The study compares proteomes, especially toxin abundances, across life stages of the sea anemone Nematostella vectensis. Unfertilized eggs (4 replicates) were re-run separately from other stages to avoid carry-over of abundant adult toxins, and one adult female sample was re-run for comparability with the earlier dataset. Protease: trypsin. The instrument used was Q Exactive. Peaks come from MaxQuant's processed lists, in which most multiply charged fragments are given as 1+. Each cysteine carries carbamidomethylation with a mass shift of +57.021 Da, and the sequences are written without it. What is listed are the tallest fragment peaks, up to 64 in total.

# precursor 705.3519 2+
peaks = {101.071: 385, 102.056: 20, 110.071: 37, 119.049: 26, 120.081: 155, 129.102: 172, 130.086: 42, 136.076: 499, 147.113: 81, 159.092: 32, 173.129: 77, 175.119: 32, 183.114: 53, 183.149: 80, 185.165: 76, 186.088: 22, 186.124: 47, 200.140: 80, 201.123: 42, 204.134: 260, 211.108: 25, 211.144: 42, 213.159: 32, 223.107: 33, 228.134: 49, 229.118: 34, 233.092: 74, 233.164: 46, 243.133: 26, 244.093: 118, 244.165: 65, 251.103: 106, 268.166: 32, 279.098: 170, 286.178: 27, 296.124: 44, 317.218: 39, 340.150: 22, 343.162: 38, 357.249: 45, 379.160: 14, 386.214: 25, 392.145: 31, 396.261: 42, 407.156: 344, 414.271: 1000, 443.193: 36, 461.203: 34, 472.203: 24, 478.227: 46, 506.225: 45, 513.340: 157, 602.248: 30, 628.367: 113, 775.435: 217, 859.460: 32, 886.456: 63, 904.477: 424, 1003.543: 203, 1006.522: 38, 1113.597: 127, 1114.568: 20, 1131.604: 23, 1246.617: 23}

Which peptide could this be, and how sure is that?
YDQVEFDVPIGK
Certainty: near certain

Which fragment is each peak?
immonium Q	101.07
immonium E	102.06
immonium F	120.08
y1-H2O	129.10
y1-NH3	130.09
immonium Y	136.08
y1	147.11
internal PI-CO	183.15
y2-H2O	186.12
internal QV-CO	200.14
internal VE-CO	201.12
y2	204.13
internal VE-H2O	211.11
internal PI	211.14
internal QV	228.13
internal VE	229.12
internal DQ	244.09
a2	251.10
internal PIG	268.17
b2	279.10
y3	317.22
internal DQV	343.16
a3	379.16
internal EFD	392.15
y4-H2O	396.26
b3	407.16
y4	414.27
internal DQVE	472.20
a4	478.23
b4	506.23
y5	513.34
y6	628.37
y7	775.44
y8	904.48
y9	1003.54
y10-H2O	1113.60
y10-NH3	1114.57
y10	1131.60

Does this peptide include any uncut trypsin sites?
No missed cleavages.